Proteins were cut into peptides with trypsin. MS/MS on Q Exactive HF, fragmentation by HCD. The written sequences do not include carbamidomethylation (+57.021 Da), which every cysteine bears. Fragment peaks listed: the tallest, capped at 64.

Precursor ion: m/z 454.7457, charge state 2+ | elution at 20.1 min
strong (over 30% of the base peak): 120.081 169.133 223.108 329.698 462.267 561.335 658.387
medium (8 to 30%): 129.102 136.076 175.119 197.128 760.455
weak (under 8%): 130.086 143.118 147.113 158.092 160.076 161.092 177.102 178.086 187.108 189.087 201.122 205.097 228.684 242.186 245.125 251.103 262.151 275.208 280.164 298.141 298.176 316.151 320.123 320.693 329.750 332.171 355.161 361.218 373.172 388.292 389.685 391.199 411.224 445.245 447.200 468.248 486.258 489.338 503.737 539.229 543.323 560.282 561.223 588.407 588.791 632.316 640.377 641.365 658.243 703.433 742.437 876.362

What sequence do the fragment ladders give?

Taking the precursor at m/z 454.7457 with its charge of 2+, we get a neutral mass of 907.477 Da.

y-ion ladder, read starting at the C-terminus, from H2O plus a proton (19.018):
y1 175.119: +156.101 = R
y2 262.151: +87.032 = S
y3 361.218: +99.067 = V
y4 462.267: +101.049 = T
y5 561.335: +99.068 = V
y6 658.387: +97.052 = P
What is left from the last y ion to MH+: 250.10 = perhaps S + Y (order unknown)

These steps get as far as {250.10}PVTVSR, leaving the gaps open.

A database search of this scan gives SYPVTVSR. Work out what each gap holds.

250.10 = SY (calculated 250.095)
Total: 907.476 Da calculated, 907.477 Da from the precursor.

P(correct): 0.99
Marked peaks:
136.076  Imm-Y
158.092  y1-17
169.133  internal PV-28
175.119  y1
187.108  internal VS
197.128  internal PV
201.122  internal VT
223.108  a2
245.125  y2-17
251.103  b2
262.151  y2
280.164  internal PVT-18
298.176  internal PVT
320.693  y6-18^2
329.698  y6^2
361.218  y3
445.245  y4-17
462.267  y4
543.323  y5-18
561.335  y5
640.377  y6-18
641.365  y6-17
658.387  y6